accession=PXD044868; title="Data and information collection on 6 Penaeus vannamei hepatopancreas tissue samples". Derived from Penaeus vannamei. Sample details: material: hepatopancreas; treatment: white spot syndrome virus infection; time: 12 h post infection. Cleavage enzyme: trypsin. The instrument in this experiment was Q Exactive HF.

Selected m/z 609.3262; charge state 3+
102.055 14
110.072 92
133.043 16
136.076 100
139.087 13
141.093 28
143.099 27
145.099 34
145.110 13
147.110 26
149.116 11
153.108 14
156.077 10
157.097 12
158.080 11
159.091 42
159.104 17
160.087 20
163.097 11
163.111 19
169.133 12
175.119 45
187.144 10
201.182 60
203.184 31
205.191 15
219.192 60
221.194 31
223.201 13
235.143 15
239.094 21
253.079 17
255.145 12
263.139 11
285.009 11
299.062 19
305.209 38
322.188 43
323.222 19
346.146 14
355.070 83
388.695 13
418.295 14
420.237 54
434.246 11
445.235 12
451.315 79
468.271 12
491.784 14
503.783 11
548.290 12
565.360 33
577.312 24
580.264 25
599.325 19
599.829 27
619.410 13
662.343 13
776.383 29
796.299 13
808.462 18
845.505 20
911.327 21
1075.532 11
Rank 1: (itraq8)-N(deam)QNNLEGWNK(itraq8)
Posterior probability: 0.98
Modifications: an iTRAQ 8-plex tag on the N-terminus, deamidation on N1 and an iTRAQ 8-plex tag on K10
Molecular formula: C65[13C]14H124N22[15N]2O25
Precursor error: -0.7 ppm
Bond coverage: 8 of 9
Measured neutral mass: 1824.957 Da
Order taken from the database: L5-E6
Identified fragments:
mz,ion
451.315,y1 +K(itraq8)
565.360,y2 +N
808.462,y4 +GW
420.237,b1 +(itraq8)-N(deam)
548.290,b2 +Q
662.343,b3 +N
776.383,b4 +N
1075.532,b7 +LEG
102.055,imm(E)
159.091,imm(W)